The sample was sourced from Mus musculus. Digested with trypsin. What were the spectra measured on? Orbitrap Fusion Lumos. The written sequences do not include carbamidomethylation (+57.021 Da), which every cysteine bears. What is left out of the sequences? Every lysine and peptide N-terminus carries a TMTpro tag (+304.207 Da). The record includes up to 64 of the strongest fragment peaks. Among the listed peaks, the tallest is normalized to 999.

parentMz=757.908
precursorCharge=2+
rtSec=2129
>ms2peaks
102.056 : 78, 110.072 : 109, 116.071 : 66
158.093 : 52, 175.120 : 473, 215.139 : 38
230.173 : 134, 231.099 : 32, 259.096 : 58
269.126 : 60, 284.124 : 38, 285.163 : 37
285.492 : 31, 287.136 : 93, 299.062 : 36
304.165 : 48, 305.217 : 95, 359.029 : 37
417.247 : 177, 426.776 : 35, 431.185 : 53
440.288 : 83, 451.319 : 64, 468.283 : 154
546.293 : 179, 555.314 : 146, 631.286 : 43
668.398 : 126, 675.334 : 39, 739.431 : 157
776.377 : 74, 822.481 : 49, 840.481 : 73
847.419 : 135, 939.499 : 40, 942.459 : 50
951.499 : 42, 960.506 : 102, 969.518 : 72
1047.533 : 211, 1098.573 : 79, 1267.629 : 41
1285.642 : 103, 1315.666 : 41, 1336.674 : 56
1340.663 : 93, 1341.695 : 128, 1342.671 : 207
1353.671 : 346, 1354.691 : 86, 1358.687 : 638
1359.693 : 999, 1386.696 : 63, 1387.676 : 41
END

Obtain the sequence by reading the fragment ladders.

Precursor (2+) at m/z 757.908: neutral mass 1513.801 Da.

y-ion series, C-terminus onward, starting at 19.018 (water plus a proton):
y1 175.120: +156.102 = R
y2 304.165: +129.045 = E
y3 417.247: +113.082 = L/I
y4 546.293: +129.046 = E
y5 675.334: +129.041 = E
y6 776.377: +101.043 = T
y7 847.419: +71.042 = A
y8 960.506: +113.087 = L/I
y9 1047.533: +87.027 = S
Remainder from the last y ion to MH+: 467.28 = Y with the terminal +304.21

b series | from N-terminus | start H+ (1.007):
b1 468.283: +467.276 = Y with the terminal +304.21
b2 555.314: +87.031 = S
b3 668.398: +113.084 = L/I
b4 739.431: +71.033 = A
b5 840.481: +101.050 = T
b6 969.518: +129.037 = E
b7 1098.573: +129.055 = E
Going from the last b ion to the whole peptide (MH+ minus water): 398.23 = an open gap

The matched peptide is YSLATEEIER, calculated mass 1513.795 Da. Telling L from I takes more than these masses.

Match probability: 99%
Explained peaks: 102.056 imm E, 158.093 y1-NH3, 175.120 y1, 287.136 y2-NH3, 304.165 y2, 305.217 cleaved tag, 417.247 y3, 440.288 a1, 468.283 b1, 546.293 y4, 555.314 b2, 668.398 b3, 675.334 y5, 739.431 b4, 776.377 y6, 822.481 b5-H2O, 840.481 b5, 847.419 y7, 951.499 b6-H2O, 960.506 y8, 969.518 b6, 1047.533 y9, 1098.573 b7